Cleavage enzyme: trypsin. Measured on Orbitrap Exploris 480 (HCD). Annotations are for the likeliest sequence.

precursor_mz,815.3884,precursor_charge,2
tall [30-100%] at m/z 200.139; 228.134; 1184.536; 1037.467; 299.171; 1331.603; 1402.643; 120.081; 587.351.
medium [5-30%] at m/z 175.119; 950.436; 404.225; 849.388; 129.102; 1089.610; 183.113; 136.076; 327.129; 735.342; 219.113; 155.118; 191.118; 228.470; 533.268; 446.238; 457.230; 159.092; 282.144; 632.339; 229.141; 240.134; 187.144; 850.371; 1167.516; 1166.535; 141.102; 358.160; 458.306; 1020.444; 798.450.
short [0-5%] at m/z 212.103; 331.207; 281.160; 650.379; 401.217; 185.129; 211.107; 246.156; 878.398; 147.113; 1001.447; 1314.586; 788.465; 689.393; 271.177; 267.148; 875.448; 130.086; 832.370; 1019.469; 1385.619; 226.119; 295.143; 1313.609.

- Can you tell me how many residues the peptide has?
  Residue count: 15.

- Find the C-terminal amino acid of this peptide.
  Arginine (R)

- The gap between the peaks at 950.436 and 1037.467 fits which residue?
  The match is serine (S): gap 87.031, residue mass 87.032.

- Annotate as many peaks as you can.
  200.139 -> a(2); 228.134 -> b(2); 1184.536 -> y(11); 1037.467 -> y(10); 299.171 -> b(3); 1331.603 -> y(12); 1402.643 -> y(13); 120.081 -> imm. F; 175.119 -> y(1); 950.436 -> y(9); 404.225 -> y(4); 849.388 -> y(8); 735.342 -> y(7); 219.113 -> internal AF; 191.118 -> internal AF-CO; 533.268 -> y(5); 446.238 -> b(4); 282.144 -> b(3)-NH3; 632.339 -> y(6); 1167.516 -> y(11)-NH3; 1166.535 -> y(11)-H2O; 1020.444 -> y(10)-NH3; 281.160 -> b(3)-H2O; 185.129 -> internal IA; 211.107 -> b(2)-NH3; 246.156 -> y(2); 878.398 -> b(8)-NH3; 1314.586 -> y(12)-NH3; 271.177 -> a(3); 267.148 -> internal FF-CO; 1385.619 -> y(13)-NH3; 295.143 -> internal FF

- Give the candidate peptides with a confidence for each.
  NIAFFSTNCVEGTAR
Confidence: 99%

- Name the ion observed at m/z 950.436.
  It is y(9) at m/z 950.436: the last 9 residues (TNCVEGTAR), charge 1+.

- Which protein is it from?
  Sodium/potassium-transporting ATPase subunit alpha-1 (ATP1A1, P05023), residues 241 to 255.

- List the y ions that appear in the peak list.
  y1, y2, y4, y5, y6, y7, y8, y9, y10, y11, y12 and y13.